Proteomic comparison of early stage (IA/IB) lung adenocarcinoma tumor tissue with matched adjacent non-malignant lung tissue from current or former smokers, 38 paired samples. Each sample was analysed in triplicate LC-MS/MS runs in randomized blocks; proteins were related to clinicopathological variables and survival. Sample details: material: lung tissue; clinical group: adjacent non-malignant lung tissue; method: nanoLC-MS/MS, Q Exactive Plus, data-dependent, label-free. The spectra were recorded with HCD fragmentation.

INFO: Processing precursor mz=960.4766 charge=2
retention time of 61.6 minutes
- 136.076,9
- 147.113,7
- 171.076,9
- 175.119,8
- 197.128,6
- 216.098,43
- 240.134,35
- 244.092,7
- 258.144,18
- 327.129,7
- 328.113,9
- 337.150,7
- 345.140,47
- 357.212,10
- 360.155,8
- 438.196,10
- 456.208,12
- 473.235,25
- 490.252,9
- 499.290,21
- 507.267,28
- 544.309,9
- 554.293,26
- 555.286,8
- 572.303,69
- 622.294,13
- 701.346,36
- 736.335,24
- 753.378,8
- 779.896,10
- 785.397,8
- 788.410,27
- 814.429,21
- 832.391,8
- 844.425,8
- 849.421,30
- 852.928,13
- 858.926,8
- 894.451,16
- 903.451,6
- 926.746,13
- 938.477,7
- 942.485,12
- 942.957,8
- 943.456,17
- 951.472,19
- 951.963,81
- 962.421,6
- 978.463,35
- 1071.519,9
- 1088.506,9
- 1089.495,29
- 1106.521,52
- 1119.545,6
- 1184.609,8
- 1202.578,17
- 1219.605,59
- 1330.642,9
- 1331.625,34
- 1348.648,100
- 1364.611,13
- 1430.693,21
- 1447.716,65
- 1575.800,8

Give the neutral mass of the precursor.
Take the m/z, subtract 1.00728, multiply what remains by 2, and you get 1918.939 Da.

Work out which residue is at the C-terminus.
Asparagine, symbol N.

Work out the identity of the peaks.
507.267 y_4
622.294 y_5 +D
736.335 y_6 +N
849.421 y_7 +L
978.463 y_8 +E
1106.521 y_9 +Q
1219.605 y_10 +L
1348.648 y_11 +E
1447.716 y_12 +V
1575.800 y_13 +K
788.410 y_13^2
852.928 y_14^2 +E
216.098 b_2 +TN
345.140 b_3 +E
473.235 b_4 +K
572.303 b_5 +V
701.346 b_6 +E
814.429 b_7 +L
942.485 b_8 +Q
1184.609 b_10 +EL
785.397 b_13^2 +NDR
858.926 b_14^2 +F
894.451 b_15^2 +A
832.391 y_7-17
1088.506 y_9-18
1089.495 y_9-17
1202.578 y_10-17
1330.642 y_11-18
1331.625 y_11-17
1430.693 y_12-17
779.896 y_13-17^2
327.129 b_3-18
328.113 b_3-17
456.208 b_4-17
554.293 b_5-18
544.309 a_5
951.472 parent-18^2
951.963 parent-17^2
240.134 internal-EK-18
244.092 internal-NE
258.144 internal-EK
357.212 internal-EKV

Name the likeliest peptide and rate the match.
TNEKVELQELNDRFAN
Confidence: 0.99
Other contenders: none

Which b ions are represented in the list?
b2, b3, b4, b5, b6, b7, b8, b10, b13, b14 and b15.